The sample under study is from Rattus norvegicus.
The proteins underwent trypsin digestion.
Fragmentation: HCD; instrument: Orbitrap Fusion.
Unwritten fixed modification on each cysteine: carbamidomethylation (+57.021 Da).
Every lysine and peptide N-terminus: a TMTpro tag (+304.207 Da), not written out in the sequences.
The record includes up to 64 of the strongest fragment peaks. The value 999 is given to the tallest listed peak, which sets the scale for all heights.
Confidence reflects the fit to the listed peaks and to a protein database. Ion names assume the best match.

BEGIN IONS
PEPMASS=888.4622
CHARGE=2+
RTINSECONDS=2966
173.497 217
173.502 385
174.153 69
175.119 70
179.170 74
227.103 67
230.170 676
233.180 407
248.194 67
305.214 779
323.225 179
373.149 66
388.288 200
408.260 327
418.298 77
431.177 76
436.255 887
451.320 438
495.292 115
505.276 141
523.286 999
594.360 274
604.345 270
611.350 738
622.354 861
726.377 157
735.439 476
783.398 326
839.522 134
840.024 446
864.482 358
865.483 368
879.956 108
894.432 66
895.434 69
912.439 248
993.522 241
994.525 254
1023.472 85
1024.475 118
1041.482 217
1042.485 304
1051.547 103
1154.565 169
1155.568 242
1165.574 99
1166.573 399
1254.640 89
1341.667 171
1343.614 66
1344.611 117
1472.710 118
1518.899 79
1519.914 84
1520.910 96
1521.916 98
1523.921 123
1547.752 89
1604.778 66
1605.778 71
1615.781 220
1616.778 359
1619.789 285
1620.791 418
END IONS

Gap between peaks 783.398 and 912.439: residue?
Difference 129.041, in line with glutamate (E) (residue mass 129.043).

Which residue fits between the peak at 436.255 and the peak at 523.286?
For a gap of 87.031, the match is serine (S), with residue mass 87.032.

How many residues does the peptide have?
It contains 10 residues.

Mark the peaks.
ion	m/z
y(1) +K	451.32
y(2) +C	611.35
y(3) +D	726.38
y(4) +G	783.40
y(5) +E	912.44
y(6) +E	1041.48
y(7) +I	1154.57
b(1) +M	436.26
b(2) +S	523.29
b(3) +V	622.35
b(4) +I	735.44
b(5) +E	864.48
b(6) +E	993.52
b(8) +GD	1165.57
y(5)-H2O	894.43
y(6)-H2O	1023.47
b(2)-H2O	505.28
b(3)-H2O	604.35
a(1)	408.26
a(2)	495.29
a(3)	594.36
precursor-NH3^2+	879.96
tag ion	305.21
b(5) 13C	865.48
y(5)-H2O 13C	895.43
b(6) 13C	994.53
y(7) 13C	1155.57

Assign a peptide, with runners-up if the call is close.
MSVIEEGDCK
Match probability: 99%
Other possibilities: none